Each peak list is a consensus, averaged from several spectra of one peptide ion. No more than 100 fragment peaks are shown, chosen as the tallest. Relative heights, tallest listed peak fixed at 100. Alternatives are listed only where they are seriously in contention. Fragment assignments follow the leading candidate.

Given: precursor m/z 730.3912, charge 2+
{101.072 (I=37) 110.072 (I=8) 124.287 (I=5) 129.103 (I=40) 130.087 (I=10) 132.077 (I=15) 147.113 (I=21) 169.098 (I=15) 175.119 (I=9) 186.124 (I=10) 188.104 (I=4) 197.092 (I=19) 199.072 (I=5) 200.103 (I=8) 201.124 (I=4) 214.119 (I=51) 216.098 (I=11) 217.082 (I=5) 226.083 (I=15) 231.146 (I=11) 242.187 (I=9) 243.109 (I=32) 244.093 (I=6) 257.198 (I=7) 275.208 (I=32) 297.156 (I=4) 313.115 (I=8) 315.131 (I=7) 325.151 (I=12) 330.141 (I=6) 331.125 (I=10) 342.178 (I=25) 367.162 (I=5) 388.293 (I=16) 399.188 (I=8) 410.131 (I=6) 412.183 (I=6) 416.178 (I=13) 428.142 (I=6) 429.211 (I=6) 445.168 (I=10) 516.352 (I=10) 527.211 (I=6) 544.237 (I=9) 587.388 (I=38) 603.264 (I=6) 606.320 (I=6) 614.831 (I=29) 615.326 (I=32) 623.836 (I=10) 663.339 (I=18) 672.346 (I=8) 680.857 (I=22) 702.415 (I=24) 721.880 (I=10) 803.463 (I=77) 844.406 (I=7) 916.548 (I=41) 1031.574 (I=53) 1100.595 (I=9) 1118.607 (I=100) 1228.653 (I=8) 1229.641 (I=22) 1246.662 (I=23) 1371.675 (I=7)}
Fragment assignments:
y1 +K: 147.113
y2 +K: 275.208
y3 +I: 388.293
y4 +Q: 516.352
y5 +A: 587.388
y6 +D: 702.415
y7 +T: 803.463
y8 +I: 916.548
y9 +D: 1031.574
y10 +S: 1118.607
y11 +Q: 1246.662
y11(2+): 623.836
y12(2+) +N: 680.857
b2 +VN: 214.119
b3 +Q: 342.178
b4 +S: 429.211
b5 +D: 544.237
y1-18: 129.103
y1-17: 130.087
y2-18: 257.198
y10-18: 1100.595
y11-18: 1228.653
y11-17: 1229.641
y11-18(2+): 614.831
y11-17(2+): 615.326
y12-17(2+): 672.346
b2-17: 197.092
b3-17: 325.151
b4-17: 412.183
b5-17: 527.211
a2: 186.124
parent-17(2+): 721.880
internal QS-28: 188.104
internal TD-18: 199.072
internal AQ: 200.103
internal QS: 216.098
internal TD: 217.082
internal IK: 242.187
internal NQ: 243.109
internal QSD-18: 313.115
internal DAQ: 315.131
internal NQS: 330.141
internal QSD: 331.125
internal TDAQ: 416.178
internal NQSD: 445.168
imm Q: 101.072
Peptide: VNQSDITDAQIKK
Conf.: firm, 99%
Runners-up: none
Formula: C61H106N18O23 | Monoisotopic mass: 1458.7678 Da | Matched intensity: 85% | Bond coverage: 12 of 12 | Residues the ladder does not order: none

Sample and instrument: The sample under study is from Escherichia coli. MS2 fragmentation method: HCD.